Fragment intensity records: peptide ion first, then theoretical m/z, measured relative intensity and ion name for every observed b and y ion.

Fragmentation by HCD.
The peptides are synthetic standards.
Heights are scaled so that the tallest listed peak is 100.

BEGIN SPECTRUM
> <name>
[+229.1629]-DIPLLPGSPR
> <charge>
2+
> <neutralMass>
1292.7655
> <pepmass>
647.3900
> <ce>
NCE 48
     mass Intensity       ion
-----------------------------
   175.12        10        y1
   272.17        13        y2
   345.20       100        b1
   359.20         2        y3
   370.23         1      y7^2
   416.23         1        y4
   458.28        33        b2
   513.28        18        y5
   555.33        16        b3
   626.36         4        y6
   668.42        22        b4
   739.45         2        y7
   781.50         5        b5
   836.50        14        y8
   949.58        14        y9
END SPECTRUM

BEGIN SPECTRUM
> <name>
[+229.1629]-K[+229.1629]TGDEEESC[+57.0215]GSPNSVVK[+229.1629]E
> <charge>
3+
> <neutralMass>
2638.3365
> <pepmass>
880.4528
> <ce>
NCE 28
     mass Intensity       ion
-----------------------------
   294.22         3      b1^2
   344.74         1      b2^2
   430.77        59      b4^2
   495.29        11      b5^2
   501.30        62      y7^2
   505.32        39        y2
   544.81         7      y8^2
   559.81        16      b6^2
   587.43         4        b1
   604.39        47        y3
   624.33        32      b7^2
   653.34         4     y10^2
   667.85        20      b8^2
   696.85         4     y11^2
   703.46        14        y4
   747.86        24      b9^2
   776.37        28     b10^2
   790.49        16        y5
   819.89       100     b11^2
   860.52         3        b4
   904.53         7        y6
   925.44         8     b13^2
   968.95         8     b14^2
  1001.58        46        y7
  1018.49         7     b15^2
  1068.02         5     b16^2
  1088.61         4        y8
  1118.61         3        b6
  1145.64         8        y9
  1247.65         3        b7
  1305.67         3       y10
  1392.70         1       y11
END SPECTRUM

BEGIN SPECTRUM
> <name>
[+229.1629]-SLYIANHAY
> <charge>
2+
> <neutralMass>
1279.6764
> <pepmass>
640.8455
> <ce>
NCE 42
     mass Intensity       ion
-----------------------------
   182.08         4        y1
   253.12         2        y2
   317.20        16        b1
   390.18         3        y3
   430.29        42        b2
   514.79         3      b7^2
   593.35       100        b3
   706.43        69        b4
   777.47        64        b5
   891.51        48        b6
END SPECTRUM

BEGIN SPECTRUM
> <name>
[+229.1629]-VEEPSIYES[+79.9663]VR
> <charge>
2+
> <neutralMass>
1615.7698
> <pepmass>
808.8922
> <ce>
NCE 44
     mass Intensity       ion
-----------------------------
   175.12       100        y1
   274.19        35        y2
   329.24        72        b1
   458.28        97        b2
   587.32        87        b3
   684.38        16        b4
   771.41        61        b5
   884.49        12        b6
END SPECTRUM

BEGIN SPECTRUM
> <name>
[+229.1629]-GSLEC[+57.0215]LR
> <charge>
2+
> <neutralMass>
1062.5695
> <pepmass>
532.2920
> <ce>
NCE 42
     mass Intensity       ion
-----------------------------
   175.12       100        y1
   287.19        12        b1
   288.20        14        y2
   374.22        32        b2
   448.23        25        y3
   487.31        47        b3
   577.28         5        y4
   616.35        65        b4
   690.36         4        y5
   776.38        21        b5
   777.39        14        y6
END SPECTRUM

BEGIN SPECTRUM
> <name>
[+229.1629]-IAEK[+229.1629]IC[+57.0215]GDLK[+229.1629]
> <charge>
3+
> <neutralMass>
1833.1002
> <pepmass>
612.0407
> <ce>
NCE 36
     mass Intensity       ion
-----------------------------
   343.25        46        b1
   376.28        33        y1
   414.29        18        b2
   450.80        32      b4^2
   489.36       100        y2
   507.34        22      b5^2
   543.33        23        b3
   587.36        19      b6^2
   604.39         9        y3
   615.87         3      b7^2
   646.39        24      y7^2
   661.41        27        y4
   673.38        92      b8^2
   710.92        15      y8^2
   729.92         9      b9^2
   746.43        65      y9^2
   821.44        37        y5
   900.59         4        b4
   934.52        20        y6
  1345.76         5        b8
END SPECTRUM

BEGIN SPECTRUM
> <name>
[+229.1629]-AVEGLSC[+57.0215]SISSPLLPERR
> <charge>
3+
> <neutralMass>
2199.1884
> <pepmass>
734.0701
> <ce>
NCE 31
     mass Intensity       ion
-----------------------------
   166.11       100      y2^2
   175.12        70        y1
   279.16        29      y4^2
   301.21        27        b1
   331.22        70        y2
   335.70        15      y5^2
   400.28        20        b2
   440.77        47      y7^2
   484.29        23      y8^2
   527.80        21      y9^2
   529.32        38        b3
   557.32        38        y4
   584.35        12     y10^2
   586.34        25        b4
   627.86         9     y11^2
   670.40        10        y5
   699.42        70        b5
   707.88        32     y12^2
   751.39        11     y13^2
   783.48         7        y6
   786.46        37        b6
   807.94         7     y14^2
   836.45        49     y15^2
   880.54        49        y7
   900.97        24     y16^2
   946.49        26        b7
   967.57        17        y8
  1013.55        72     b17^2
  1033.52        55        b8
  1054.60        36        y9
  1146.60        24        b9
  1233.63        19       b10
  1320.67        23       b11
  1530.80         7       b13
END SPECTRUM

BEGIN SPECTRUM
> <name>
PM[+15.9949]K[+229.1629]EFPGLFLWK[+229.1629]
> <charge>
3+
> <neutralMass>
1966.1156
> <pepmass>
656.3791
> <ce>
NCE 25
     mass Intensity       ion
-----------------------------
   245.10         4        b2
   301.68         6      b3^2
   338.22         4      y3^2
   366.20        11      b4^2
   376.28        37        y1
   411.76         2      y4^2
   439.74        43      b5^2
   488.26         7      b6^2
   516.77        11      b7^2
   545.34        30      y7^2
   562.36       100        y2
   573.31        50      b8^2
   602.35         4        b3
   618.87         4      y8^2
   646.85        61      b9^2
   675.44        48        y3
   703.39        44     b10^2
   731.40         6        b4
   796.43         9     b11^2
   822.51        43        y4
   862.02         4     y10^2
   878.46        26        b5
   935.59         6        y5
   992.61         7        y6
  1089.67        41        y7
  1145.62         6        b8
  1236.73         2        y8
  1292.69         2        b9
END SPECTRUM

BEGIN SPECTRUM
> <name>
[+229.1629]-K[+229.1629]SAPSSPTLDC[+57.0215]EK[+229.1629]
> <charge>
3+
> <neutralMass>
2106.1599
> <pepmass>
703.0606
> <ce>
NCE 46
     mass Intensity       ion
-----------------------------
   294.22        23      b1^2
   337.73        67      b2^2
   373.25       100      b3^2
   376.28        96        y1
   421.78        21      b4^2
   465.29        73      b5^2
   505.32        46        y2
   508.81        51      b6^2
   557.34         4      b7^2
   587.43        67        b1
   607.86         9      b8^2
   665.35        92        y3
   674.46        58        b2
   721.92         3     b10^2
   745.50        54        b3
   780.38        65        y4
   842.55         5        b4
   893.46        26        y5
   929.58        17        b5
   994.51        16        y6
  1016.61        13        b6
  1091.56        13        y7
  1178.59         2        y8
  1214.71         1        b8
  1265.62         1        y9
  1362.68         3       y10
END SPECTRUM

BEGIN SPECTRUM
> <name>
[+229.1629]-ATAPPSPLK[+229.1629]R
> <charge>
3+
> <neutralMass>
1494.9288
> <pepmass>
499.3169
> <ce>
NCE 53
     mass Intensity       ion
-----------------------------
   175.12        39        y1
   301.21        38        b1
   402.26        75        b2
   463.80         4      y6^2
   473.29       100        b3
   512.33         5      y7^2
   532.38         3        y2
   570.34         5        b4
   742.51         5        y4
   754.43         5        b6
   829.55         4        y5
   926.60        12        y6
  1023.65         4        y7
END SPECTRUM

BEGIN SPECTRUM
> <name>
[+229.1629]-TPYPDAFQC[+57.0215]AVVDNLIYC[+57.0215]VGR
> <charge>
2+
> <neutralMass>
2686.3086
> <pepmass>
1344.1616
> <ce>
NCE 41
     mass Intensity       ion
-----------------------------
   175.12        22        y1
   232.14        10        y2
   331.22       100        b1
   428.27         3        b2
   491.24        14        y4
   591.33        30        b3
   654.30        19        y5
   767.39        12        y6
   803.41        25        b5
   874.45        17        b6
   880.47         9        y7
   994.51        78        y8
  1021.52         7        b7
  1109.54         8        y9
  1149.58         4        b8
  1208.61        11       y10
  1307.68         5       y11
  1378.71         4       y12
  1380.65         3       b10
  1538.75         3       y13
  1884.91         2       y16
END SPECTRUM

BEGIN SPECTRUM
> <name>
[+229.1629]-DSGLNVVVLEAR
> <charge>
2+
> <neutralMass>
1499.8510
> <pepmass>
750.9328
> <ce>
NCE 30
     mass Intensity       ion
-----------------------------
   175.12        36        y1
   246.16       100        y2
   345.20        38        b1
   375.20         3        y3
   432.23        11        b2
   488.28         7        y4
   489.25         6        b3
   587.35         7        y5
   602.33        10        b4
   686.42        11        y6
   716.38        23        b5
   785.49         5        y7
   815.45        29        b6
   899.53        13        y8
   914.51        35        b7
  1012.61         5        y9
  1013.58        29        b8
  1069.64        11       y10
  1126.67        13        b9
  1156.67        26       y11
  1255.71        29       b10
  1326.75         7       b11
END SPECTRUM

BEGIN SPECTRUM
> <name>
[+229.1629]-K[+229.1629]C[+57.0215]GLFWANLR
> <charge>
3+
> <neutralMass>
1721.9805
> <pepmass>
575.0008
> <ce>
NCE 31
     mass Intensity       ion
-----------------------------
   175.12        52        y1
   288.20         5        y2
   294.22        16      b1^2
   374.23        13      b2^2
   402.25        13        y3
   402.74        21      b3^2
   459.29        43      b4^2
   473.28        13        y4
   532.82        57      b5^2
   625.86        40      b6^2
   659.36        21        y5
   661.38        48      b7^2
   718.40       100      b8^2
   774.94        29      b9^2
   806.43        28        y6
   917.56         3        b4
   919.51         5        y7
   976.54        10        y8
  1136.57        12        y9
END SPECTRUM

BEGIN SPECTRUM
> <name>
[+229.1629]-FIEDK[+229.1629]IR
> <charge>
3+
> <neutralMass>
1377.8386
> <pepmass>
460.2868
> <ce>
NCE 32
     mass Intensity       ion
-----------------------------
   175.12        58        y1
   288.20         4        y2
   323.23       100      y3^2
   377.24        15        b1
   380.75        31      y4^2
   445.27         5      y5^2
   490.32        18        b2
   501.81        14      y6^2
   546.33        88      b5^2
   602.87        52      b6^2
   619.37        16        b3
   645.46         1        y3
   734.39        42        b4
   889.53         2        y5
  1002.61         2        y6
END SPECTRUM